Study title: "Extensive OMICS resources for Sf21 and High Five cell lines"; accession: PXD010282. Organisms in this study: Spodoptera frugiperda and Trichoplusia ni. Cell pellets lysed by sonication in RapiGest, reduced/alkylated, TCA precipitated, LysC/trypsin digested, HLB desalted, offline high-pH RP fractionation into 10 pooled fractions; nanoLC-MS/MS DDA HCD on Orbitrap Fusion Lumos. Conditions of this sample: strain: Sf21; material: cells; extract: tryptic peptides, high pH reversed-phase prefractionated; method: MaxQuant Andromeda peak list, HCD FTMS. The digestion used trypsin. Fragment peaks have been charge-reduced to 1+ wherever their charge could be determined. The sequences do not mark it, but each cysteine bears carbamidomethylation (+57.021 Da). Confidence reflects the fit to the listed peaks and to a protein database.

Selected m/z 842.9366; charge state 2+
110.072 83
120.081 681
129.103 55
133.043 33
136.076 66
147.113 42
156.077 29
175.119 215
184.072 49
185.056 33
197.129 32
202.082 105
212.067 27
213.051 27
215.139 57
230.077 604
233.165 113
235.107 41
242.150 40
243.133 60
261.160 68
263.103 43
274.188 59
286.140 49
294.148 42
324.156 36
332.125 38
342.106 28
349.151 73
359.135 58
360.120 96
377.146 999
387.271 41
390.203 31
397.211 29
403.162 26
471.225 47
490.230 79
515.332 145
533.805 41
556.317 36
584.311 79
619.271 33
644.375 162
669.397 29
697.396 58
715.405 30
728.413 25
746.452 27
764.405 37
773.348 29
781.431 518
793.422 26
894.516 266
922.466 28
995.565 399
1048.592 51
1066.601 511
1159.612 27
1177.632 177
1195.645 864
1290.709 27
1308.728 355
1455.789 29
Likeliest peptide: NDFIEATIHEQIVR (99%)
Modified residues: none | Formula: C74H117N21O24 | Theoretical neutral mass: 1683.8580 Da | Bonds covered: 12 of 13 | Protein: m7GpppN-mRNA hydrolase (LOC118274301, A0A2H1VJX0) | Protein positions: 168-181
Ion assignments: Imm-H 110.072; Imm-F 120.081; y1 175.119; internal-TI-H2O 197.129; a2 202.082; b2-H2O 212.067; b2-NH3 213.051; internal-TI 215.139; b2 230.077; internal-FI-CO 233.165; internal-DF-CO 235.107; internal-QI 242.150; internal-IE 243.133; internal-FI 261.160; internal-DF 263.103; y2 274.188; a3 349.151; b3-H2O 359.135; b3-NH3 360.120; b3 377.146; y3 387.271; internal-FIE 390.203; b4 490.230; y4 515.332; y9++ 533.805; b5 619.271; y5 644.375; y6-NH3 764.405; b7-H2O 773.348; y6 781.431; y7 894.516; y8 995.565; y9-H2O 1048.592; y9 1066.601; y10-H2O 1177.632; y10 1195.645; y11-H2O 1290.709; y11 1308.728; y12 1455.789